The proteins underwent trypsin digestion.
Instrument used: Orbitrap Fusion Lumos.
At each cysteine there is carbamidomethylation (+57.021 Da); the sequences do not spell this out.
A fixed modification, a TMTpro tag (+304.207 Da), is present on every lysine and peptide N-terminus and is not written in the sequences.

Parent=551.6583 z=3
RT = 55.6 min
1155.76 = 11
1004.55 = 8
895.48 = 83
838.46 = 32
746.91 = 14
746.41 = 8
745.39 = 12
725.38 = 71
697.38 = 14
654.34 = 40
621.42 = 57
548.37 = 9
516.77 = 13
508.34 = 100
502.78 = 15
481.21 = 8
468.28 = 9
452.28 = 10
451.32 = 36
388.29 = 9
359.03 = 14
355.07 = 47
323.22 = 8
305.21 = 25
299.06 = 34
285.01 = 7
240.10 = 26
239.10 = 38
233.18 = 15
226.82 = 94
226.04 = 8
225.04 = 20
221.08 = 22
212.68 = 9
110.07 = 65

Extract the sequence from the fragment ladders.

The 3+ precursor ion, m/z 551.6583, has neutral mass 1651.953 Da.

Take water plus a proton (19.018) as the start and read the y series from the C-terminus:
y1 451.32: +432.30 = K(+304.21)
y2 508.34: +57.02 = G
y3 621.42: +113.08 = L/I
Delta mass, final y ion to intact peptide (MH+): 1031.54 = residues not identified by this step

The b ions, taken from the N-terminus, build up from a proton (1.007):
b1 468.28: +467.27 = Y with the terminal +304.21
b 654.34: +186.06 = a gap that fits W, or A + D, or E + G (order open)
b 725.38: +71.04 = A
b 838.46: +113.08 = L/I
b 895.48: +57.02 = G

Across the two ladders, b 895.48 to the complement of y 621.42: 137.07 = H

Reading, N- to C-terminus: Y<186.06>ALGHLGK (unresolved stretches are given as masses). L stands for leucine or isoleucine, which have the same mass.

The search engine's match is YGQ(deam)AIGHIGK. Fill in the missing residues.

186.06 = GQ(deam) (calculated 186.064)
The peptide's calculated mass is 1651.954 Da.

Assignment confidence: 98%
Ion assignments: 110.07 is Imm-H, 305.21 is whole tag, 451.32 is y1, 468.28 is b1, 508.34 is y2, 516.77 is b7(2+), 621.42 is y3, 654.34 is b3, 697.38 is a4, 725.38 is b4, 838.46 is b5, 895.48 is b6